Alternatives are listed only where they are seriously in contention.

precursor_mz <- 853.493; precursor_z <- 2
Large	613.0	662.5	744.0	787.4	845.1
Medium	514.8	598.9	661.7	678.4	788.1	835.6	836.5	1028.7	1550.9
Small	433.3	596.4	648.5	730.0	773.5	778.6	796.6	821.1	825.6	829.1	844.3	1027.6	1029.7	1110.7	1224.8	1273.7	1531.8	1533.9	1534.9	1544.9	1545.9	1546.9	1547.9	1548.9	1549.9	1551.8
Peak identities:
678.4  y6
1110.7  y7 +K[TMTpro]
1273.7  y8 +Y
433.3  b1 +[TMTpro]-Q
596.4  b2 +Y
1028.7  b3 +K[TMTpro]
1224.8  b5 +PV
613.0  b5++
662.5  b6++ +V
744.0  b7++ +Y
787.4  b8++ +S
1545.9  a8
1029.7  b3 M+1
Sequence: [TMTpro]-QYK[TMTpro]PVVYSN - 99%
Theoretical neutral mass: 1704.9696 Da
Intensity explained: 58%
From protein: Guanine nucleotide-binding protein G(o) subunit alpha (GNAO1, P09471)
Protein's organism: Homo sapiens

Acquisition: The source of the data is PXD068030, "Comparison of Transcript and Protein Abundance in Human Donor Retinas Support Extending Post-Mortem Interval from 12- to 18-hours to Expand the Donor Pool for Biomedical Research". In terms of species, the sample is from Homo sapiens. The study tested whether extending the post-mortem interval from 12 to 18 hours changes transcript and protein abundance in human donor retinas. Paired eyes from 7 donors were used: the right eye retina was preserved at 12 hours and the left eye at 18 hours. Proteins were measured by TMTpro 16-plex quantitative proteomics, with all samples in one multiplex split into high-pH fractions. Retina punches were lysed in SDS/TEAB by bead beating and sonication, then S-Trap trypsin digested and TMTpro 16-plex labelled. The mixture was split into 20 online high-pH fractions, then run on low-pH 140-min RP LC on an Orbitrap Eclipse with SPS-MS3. Experimental condition: material: retina (macular punch inferior to fovea); mixed in multiplex: post-mortem interval 12 h and 18 h, 7 donors; fraction: high pH fraction 29% acetonitrile. The peptides come from proteins digested with trypsin. Acquisition: CID on Orbitrap Eclipse. MS2 resolution: low (0.5 m/z tolerance).